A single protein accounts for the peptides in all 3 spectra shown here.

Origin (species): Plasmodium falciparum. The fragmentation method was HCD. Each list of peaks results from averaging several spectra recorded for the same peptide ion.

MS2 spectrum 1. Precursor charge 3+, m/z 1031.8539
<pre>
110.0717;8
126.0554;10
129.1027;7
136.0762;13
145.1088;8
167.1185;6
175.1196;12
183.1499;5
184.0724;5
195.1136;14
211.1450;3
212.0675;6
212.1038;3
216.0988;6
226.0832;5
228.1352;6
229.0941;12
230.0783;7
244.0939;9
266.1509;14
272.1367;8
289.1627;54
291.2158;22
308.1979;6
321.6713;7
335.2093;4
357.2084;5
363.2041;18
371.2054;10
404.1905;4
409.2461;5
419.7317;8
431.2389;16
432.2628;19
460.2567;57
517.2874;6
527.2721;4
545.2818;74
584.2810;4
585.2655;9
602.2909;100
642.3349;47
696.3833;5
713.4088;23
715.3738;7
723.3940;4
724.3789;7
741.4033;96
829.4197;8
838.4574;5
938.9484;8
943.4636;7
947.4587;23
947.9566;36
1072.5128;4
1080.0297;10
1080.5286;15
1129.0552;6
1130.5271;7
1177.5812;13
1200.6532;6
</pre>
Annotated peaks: 145.11 [cleaved tag]; 167.12 [int(PP-CO)]; 175.12 [y1+]; 183.15 [int(PL-CO)]; 195.11 [int(PP)]; 211.15 [int(PL)]; 212.10 [int(NP)]; 216.10 [int(TN)]; 226.08 [int(EN-H2O)]; 228.14 [int(NI)]; 229.09 [int(NN)]; 230.08 [int(DN)]; 244.09 [int(EN)]; 266.15 [int(PPA)]; 272.14 [y2-NH3+]; 289.16 [y2+]; 308.20 [int(PPL)]; 363.20 [int(PPPA)]; 404.19 [y3+]; 409.25 [int(PPLT)]; 431.24 [b3+]; 460.26 [int(PPPPA)]; 517.29 [a4+]; 527.27 [b4-H2O+]; 545.28 [b4+]; 584.28 [y5-H2O+]; 585.27 [y5-NH3+]; 602.29 [y5+]; 642.33 [b5+]; 713.41 [a6+]; 715.37 [y6+]; 723.39 [b6-H2O+]; 724.38 [b6-NH3+]; 741.40 [b6+]; 829.42 [y7+]; 838.46 [b7+]; 938.95 [y17-NH3++]; 943.46 [y8+]; 947.46 [y17++]; 947.96 [y17++ M+1]; 1072.51 [y9+]; 1080.03 [y20++]; 1080.53 [y20++ M+1]; 1200.65 [b11+]
Peptide matches:
1. [+144.1021]-GTQNPVPPPPAPPLTNNQGENNIPTDNR (prob. 0.99)

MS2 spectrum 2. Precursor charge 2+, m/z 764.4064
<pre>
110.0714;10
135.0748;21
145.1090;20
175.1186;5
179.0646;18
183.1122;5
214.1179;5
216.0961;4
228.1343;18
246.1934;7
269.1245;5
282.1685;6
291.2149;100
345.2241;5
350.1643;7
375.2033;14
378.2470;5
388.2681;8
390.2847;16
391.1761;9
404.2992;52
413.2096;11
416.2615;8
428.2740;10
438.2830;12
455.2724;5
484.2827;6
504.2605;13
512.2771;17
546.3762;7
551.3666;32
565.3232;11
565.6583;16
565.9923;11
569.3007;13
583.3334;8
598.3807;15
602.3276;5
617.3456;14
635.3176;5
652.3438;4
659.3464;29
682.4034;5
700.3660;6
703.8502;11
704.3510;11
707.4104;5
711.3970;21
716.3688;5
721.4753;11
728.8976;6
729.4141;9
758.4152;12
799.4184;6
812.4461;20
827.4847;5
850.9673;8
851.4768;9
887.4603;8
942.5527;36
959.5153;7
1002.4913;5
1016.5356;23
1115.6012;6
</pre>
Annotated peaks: 110.07 [H immonium]; 145.11 [cleaved tag]; 282.17 [b1+]; 291.21 [y1+]; 404.30 [y2+]; 413.21 [b2+]; 484.28 [a3+]; 512.28 [b3+]; 551.37 [y3+]; 569.30 [b4+]; 711.40 [y4+]; 716.37 [b5+]; 812.45 [y5+]; 959.52 [y6+]; 1016.54 [y7+]; 1115.60 [y8+]
Peptide matches:
1. [+144.1021]-HMVGFTC[+57.0215]FLK[+144.1021] (prob. 0.99)

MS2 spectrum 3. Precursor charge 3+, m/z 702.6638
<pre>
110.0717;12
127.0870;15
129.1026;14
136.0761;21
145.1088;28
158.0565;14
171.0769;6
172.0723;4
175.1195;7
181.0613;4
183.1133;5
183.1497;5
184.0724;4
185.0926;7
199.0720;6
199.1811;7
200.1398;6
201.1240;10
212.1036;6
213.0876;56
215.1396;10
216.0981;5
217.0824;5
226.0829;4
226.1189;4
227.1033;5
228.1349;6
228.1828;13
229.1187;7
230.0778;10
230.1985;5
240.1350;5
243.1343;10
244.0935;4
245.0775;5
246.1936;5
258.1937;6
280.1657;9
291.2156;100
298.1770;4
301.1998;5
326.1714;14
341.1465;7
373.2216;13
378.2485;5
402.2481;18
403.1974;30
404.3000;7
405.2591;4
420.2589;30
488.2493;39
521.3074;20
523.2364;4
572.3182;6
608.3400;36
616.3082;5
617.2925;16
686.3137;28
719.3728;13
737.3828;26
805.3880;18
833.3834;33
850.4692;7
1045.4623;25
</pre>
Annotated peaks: 145.11 [cleaved tag]; 185.09 [int(PD-CO)]; 199.07 [int(ES-H2O)]; 201.12 [int(DL-CO)]; 213.09 [int(PD)]; 215.14 [int(LE-CO)]; 217.08 [int(ES)]; 229.12 [int(DL)]; 230.20 [a1+]; 243.13 [int(LE)]; 245.08 [int(DE)]; 258.19 [b1+]; 291.22 [y1+]; 326.17 [int(PDL)]; 373.22 [b2+]; 402.25 [y2-H2O+]; 420.26 [y2+]; 488.25 [b3+]; 521.31 [y3+]; 608.34 [y4+]; 617.29 [b4+]; 686.31 [b5-H3PO4+]; 719.37 [y5-H2O+]; 737.38 [y5+]; 833.38 [b6-H3PO4+]; 850.47 [y6+]; 1045.46 [b8-H3PO4+]
Peptide matches:
1. [+144.1021]-IDDES[+79.9663]FPDLLESTEK[+144.1021] (prob. 0.99)

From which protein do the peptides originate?
Uncharacterized protein MAL13P1.336 (MAL13P1.336, Q8ID39).

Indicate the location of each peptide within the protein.
IDDESFPDLLESTEK (104-118), HMVGFTCFLK (239-248), GTQNPVPPPPAPPLTNNQGENNIPTDNR (250-277).

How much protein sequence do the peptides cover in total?
Of 685 residues, they cover 53 (8%).